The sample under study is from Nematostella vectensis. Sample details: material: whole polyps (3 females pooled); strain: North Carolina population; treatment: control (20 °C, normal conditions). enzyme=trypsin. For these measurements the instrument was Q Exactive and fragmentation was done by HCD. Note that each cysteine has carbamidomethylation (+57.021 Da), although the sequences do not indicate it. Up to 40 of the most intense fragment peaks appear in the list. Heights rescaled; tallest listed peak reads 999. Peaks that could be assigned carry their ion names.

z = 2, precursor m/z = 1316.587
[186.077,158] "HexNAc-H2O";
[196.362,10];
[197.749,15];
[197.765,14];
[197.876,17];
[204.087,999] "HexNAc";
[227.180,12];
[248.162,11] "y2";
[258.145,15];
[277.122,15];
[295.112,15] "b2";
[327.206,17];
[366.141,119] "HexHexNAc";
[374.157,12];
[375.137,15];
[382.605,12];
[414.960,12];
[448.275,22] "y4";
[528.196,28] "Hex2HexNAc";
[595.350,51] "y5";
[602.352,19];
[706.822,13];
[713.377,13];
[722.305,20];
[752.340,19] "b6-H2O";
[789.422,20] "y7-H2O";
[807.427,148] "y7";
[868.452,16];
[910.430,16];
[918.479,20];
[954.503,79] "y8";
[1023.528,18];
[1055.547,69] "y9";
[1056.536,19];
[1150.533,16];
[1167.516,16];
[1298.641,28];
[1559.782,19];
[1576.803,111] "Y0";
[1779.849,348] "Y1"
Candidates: {"YMNLTFPDFTVTK, glycosylated (about 1054 Da of glycan, composition uncertain), taking the precursor as the M+1 isotope peak": "highly likely"}
Measured neutral mass: 2631.159 Da